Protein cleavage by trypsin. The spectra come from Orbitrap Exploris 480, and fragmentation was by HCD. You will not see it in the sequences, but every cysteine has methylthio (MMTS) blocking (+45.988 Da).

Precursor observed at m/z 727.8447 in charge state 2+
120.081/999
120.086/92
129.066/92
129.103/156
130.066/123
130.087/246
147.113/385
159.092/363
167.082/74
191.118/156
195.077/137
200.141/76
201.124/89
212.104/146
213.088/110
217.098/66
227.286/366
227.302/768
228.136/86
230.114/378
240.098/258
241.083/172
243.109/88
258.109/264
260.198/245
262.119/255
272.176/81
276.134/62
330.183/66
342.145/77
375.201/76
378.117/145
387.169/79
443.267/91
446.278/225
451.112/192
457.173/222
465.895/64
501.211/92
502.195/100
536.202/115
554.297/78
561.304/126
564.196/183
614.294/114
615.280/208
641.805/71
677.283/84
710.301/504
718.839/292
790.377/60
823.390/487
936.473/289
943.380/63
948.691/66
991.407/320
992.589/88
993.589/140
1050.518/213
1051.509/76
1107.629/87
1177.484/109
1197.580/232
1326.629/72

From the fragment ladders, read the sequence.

Neutral mass 1453.675 Da (precursor m/z 727.8447, 2+).

Here is the y series, read from the C-terminus and starting from water plus a proton (19.018):
y1 147.113: +128.095 = K
y2 260.198: +113.085 = L/I
y3 446.278: +186.080 = W
y4 561.304: +115.026 = D
y5 710.301: +148.997 = C(+45.99)
y6 823.390: +113.089 = L/I
y7 936.473: +113.083 = L/I
y8 1050.518: +114.045 = N
y9 1197.580: +147.062 = F
y10 1326.629: +129.049 = E
Gap between the last y ion and the whole peptide (MH+): 128.05 = Q

Peptide: QEFNLLCDWIK | calculated mass: 1453.673 Da. Note that the steps do not separate L from I.

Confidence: high, 99%
Annotated peaks: imm F (120.081), y5 (710.301), y6 (823.390), y1 (147.113), a2 (230.114), imm W (159.092), b8-H2O (991.407), precursor-H2O++ (718.839), y7 (936.473), b2 (258.109), b2-H2O (240.098), int. FN (262.119), y1-NH3 (130.087), y2 (260.198), y9 (1197.580), y3 (446.278), y8 (1050.518), b5-NH3 (615.280), int. CDW (451.112), int. LCDW (564.196), b2-NH3 (241.083), y1-H2O (129.103), int. LCD (378.117), y4 (561.304), b5-H2O (614.294), b9-H2O (1177.484), b4-NH3 (502.195), b4-H2O (501.211), int. NL (228.136), b3-H2O (387.169), int. NL-CO (200.141), int. FNL (375.201), y10 (1326.629)